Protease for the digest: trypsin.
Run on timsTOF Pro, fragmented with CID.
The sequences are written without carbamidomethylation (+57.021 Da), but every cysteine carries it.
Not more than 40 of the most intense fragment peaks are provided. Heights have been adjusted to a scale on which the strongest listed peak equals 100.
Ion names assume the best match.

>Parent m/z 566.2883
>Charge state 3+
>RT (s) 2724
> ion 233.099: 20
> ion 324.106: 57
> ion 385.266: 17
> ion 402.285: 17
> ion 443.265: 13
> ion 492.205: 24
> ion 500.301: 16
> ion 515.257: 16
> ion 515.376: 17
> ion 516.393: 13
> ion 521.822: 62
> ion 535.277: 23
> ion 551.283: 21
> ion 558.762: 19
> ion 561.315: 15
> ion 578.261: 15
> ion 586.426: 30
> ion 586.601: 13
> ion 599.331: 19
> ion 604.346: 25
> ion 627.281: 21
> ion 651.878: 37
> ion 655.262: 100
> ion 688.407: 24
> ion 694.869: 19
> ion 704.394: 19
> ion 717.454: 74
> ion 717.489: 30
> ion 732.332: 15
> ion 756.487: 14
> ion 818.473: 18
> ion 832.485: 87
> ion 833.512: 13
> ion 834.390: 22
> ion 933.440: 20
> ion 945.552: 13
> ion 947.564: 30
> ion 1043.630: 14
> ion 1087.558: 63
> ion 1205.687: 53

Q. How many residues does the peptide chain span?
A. The peptide is 14 residues long.

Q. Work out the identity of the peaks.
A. 402.285 -> y3; 515.376 -> y4; 717.454 -> y6; 832.485 -> y7; 945.552 -> y8; 521.822 -> y9++; 1205.687 -> y10; 651.878 -> y11++; 324.106 -> b2; 492.205 -> b4; 655.262 -> b5; 385.266 -> y3-NH3

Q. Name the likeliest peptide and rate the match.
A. YCAPYPIDMAIVRK
ID confidence: almost certain, 99%

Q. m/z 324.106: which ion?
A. m/z 324.106 is identified as b2, representing the first 2 residues (YC), charge 1+.

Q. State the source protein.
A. Protein LURP-one-related 15 (At5g01750, Q9LZX1), residues 32 to 45 (other genes whose proteins hold it: 1).